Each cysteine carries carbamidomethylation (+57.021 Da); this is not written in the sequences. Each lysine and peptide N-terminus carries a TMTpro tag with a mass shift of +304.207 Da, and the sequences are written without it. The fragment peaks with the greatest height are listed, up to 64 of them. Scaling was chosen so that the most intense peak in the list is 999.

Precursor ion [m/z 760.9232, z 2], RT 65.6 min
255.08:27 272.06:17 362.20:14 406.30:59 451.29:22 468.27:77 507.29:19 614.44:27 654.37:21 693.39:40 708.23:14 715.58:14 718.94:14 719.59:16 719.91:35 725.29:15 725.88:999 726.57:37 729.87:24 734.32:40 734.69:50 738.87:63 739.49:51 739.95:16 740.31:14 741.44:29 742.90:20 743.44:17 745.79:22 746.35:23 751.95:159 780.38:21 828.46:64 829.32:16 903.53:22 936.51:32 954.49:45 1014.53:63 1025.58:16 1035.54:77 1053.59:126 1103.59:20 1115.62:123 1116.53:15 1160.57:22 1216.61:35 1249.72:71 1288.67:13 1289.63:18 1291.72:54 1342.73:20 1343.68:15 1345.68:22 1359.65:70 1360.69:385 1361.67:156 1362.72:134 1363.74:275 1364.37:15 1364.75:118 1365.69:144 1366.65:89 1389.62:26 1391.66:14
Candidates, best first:
  TTWSSSVPVPR | firm, 99%
Modifications: only the fixed ones
Calculated monoisotopic mass: 1519.8319 Da
Backbone bonds with an ion: 8 of 10
Source protein: Amino acid/metabolite permease in hypothetical Actinobacterial gene cluster, BAT1-like (KY5_7301c, A0A291QKT5)
Position in protein: 4-14
Organism: Streptomyces formicae
Observed mass: 1519.832 Da
What each peak is:
mz,ion
255.08,y2-NH3
406.30,b1
451.29,y4-NH3
468.27,y4
507.29,b2
654.37,y6
693.39,b3
741.44,y7
751.95,precursor-H2O 2+
780.38,b4
828.46,y8
829.32,y8 isotope
936.51,b6-H2O
954.49,b6
1014.53,y9
1035.54,b7-H2O
1053.59,b7
1115.62,y10
1116.53,y10 isotope
1249.72,b9

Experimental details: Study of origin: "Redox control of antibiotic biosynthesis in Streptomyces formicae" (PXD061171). Source organism: Streptomyces formicae. Conditions of this sample: material: whole-cell biomass; medium: SFM agar; time: 5 days growth. Enzymatic digestion was performed using trypsin. Recorded with CID fragmentation (instrument: Orbitrap Eclipse). The fragment scans are low resolution (about ±0.5 m/z).